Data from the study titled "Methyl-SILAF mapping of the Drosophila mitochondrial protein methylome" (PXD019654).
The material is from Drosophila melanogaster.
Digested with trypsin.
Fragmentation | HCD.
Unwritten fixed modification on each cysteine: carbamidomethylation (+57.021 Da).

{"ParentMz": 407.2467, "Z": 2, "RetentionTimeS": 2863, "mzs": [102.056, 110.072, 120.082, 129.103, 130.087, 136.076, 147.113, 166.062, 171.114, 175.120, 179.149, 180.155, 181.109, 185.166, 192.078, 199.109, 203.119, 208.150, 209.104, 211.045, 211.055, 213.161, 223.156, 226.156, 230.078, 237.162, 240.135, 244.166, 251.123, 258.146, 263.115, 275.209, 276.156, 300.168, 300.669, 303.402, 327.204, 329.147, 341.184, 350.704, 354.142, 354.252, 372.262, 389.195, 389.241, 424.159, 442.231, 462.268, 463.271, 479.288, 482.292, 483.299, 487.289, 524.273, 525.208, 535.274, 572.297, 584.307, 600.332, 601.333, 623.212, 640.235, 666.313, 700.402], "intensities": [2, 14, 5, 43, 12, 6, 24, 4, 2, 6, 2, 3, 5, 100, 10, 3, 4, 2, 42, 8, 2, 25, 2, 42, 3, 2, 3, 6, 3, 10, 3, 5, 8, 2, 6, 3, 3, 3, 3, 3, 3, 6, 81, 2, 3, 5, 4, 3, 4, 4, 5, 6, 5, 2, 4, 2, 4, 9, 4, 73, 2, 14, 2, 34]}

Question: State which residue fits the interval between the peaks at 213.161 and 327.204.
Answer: With a residue mass of 114.043, asparagine (N) matches the gap of 114.043.

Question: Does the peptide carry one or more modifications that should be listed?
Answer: No reportable modification.

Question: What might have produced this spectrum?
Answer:
* LVNDPKK - very strong, 99%

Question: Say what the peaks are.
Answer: 147.113 y1 +K, 275.209 y2 +K, 372.262 y3 +P, 487.289 y4 +D, 601.333 y5 +N, 700.402 y6 +V, 350.704 y6(2+), 213.161 b2 +LV, 327.204 b3 +N, 442.231 b4 +D, 129.103 y1-H2O, 130.087 y1-NH3, 354.252 y3-H2O, 584.307 y5-NH3, 185.166 a2, 226.156 int(PK), 230.078 int(ND), 329.147 int(VND), 341.184 int(DPK)

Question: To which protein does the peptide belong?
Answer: Cyclope, isoform A (cype, Q9VMS1), residues 43 to 49.

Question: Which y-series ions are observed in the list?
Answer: y1, y2, y3, y4, y5 and y6.

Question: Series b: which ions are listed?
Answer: b2, b3 and b4.

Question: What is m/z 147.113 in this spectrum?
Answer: m/z 147.113, ion y1, the last residue (K), charge 1+.